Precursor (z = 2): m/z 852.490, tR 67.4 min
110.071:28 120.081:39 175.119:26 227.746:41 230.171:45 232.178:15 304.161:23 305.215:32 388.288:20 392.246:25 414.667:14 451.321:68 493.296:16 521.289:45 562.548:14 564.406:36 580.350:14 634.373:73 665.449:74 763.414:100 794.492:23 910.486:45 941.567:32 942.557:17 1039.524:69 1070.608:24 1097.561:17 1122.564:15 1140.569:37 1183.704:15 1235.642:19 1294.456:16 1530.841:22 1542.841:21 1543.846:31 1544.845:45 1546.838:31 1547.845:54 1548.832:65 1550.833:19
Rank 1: (+304.21)-SELEFETLK(+304.21), firm, 99%
Theoretical neutral mass: 1702.9638 Da
Matched intensity: 58%
Bond coverage: 8 of 8
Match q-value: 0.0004
Species: Homo sapiens
Precursor neutral mass: 1702.965 Da
Order not fixed by the main ion series: none
Peaks accounted for: 120.081 F immonium | 305.215 cleaved tag | 392.246 b1 | 451.321 y1 | 493.296 a2 | 521.289 b2 | 564.406 y2 | 634.373 b3 | 665.449 y3 | 763.414 b4 | 794.492 y4 | 910.486 b5 | 941.567 y5 | 1039.524 b6 | 1070.608 y6 | 1122.564 b7-18 | 1140.569 b7 | 1183.704 y7 | 1235.642 b8-18

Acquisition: The specimen is from Homo sapiens. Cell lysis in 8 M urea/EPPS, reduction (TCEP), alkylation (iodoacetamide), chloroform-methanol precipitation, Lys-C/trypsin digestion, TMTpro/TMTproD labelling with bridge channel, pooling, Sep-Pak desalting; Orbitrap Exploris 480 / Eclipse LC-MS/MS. Conditions of this sample: material: cells. Peptides were generated by digestion with trypsin. Fragmentation | HCD.